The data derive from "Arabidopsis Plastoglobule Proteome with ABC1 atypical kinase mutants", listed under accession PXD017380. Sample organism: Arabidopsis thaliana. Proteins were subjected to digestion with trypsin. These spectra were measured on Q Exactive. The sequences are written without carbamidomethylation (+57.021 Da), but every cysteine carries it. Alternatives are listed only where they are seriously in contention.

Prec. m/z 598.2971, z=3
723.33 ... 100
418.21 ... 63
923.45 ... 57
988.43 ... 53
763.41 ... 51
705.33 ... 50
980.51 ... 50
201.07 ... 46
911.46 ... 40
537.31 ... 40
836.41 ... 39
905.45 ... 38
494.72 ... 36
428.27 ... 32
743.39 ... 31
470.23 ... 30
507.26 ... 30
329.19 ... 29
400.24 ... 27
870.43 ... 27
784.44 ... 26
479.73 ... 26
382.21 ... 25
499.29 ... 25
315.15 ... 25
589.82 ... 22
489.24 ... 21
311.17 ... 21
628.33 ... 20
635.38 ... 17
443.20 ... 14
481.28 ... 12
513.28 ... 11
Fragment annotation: {"y4": 507.26, "y6 +SE": 723.33, "y7 +L": 836.41, "y8 +S": 923.45, "b6": 499.29, "b7 +E": 628.33, "b9 +NQ": 870.43, "y3-H2O": 418.21, "y6-H2O": 705.33, "y8-H2O": 905.45, "b6-H2O": 481.28}
Sequences that fit:
* VSAGLAENQSLSEAW(diox)AK (less likely, 35%)
* another sequence or form (more likely than not, 65%)